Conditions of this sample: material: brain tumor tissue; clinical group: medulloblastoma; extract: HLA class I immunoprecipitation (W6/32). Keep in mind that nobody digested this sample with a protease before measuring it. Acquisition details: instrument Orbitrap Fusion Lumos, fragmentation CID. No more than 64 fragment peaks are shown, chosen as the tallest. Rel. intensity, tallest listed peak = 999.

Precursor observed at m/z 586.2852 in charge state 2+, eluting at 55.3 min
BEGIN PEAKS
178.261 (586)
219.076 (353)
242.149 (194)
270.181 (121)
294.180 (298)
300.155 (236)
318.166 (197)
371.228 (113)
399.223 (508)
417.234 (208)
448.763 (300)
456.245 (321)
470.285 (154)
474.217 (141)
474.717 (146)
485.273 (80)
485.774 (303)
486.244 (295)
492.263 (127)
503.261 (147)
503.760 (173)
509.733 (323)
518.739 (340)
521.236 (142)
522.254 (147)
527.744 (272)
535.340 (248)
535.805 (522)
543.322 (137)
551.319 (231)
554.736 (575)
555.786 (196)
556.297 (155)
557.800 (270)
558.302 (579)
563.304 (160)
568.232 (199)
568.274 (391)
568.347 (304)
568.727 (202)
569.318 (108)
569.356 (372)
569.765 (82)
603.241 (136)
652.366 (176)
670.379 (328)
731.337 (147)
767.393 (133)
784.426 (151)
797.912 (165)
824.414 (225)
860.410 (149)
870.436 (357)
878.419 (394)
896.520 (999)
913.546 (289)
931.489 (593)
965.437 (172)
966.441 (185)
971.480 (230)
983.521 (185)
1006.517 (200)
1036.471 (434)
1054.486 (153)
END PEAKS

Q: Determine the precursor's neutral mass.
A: It comes to 1170.556 Da, via (m/z − 1.00728) × 2.

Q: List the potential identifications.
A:
  EAFGDTKFSAV (almost certain)

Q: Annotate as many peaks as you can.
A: y9 2+ = 486.244 | b10-H2O 2+ = 518.739 | b10 2+ = 527.744 | y5 = 551.319 | b6-H2O = 603.241 | y6 = 652.366 | b7-H2O = 731.337 | y7 = 767.393 | y8 = 824.414 | b9-H2O = 965.437 | b9-H2O iso1 = 966.441 | y9 = 971.480 | b10-H2O = 1036.471 | b10 = 1054.486
Probably mixed in: TSLGYEVQKF, charge 2, m/z 586.30; its peaks: y2 = 294.180 | b5 = 522.254 | y7 = 870.436 | y8 = 983.521 | b9 = 1006.517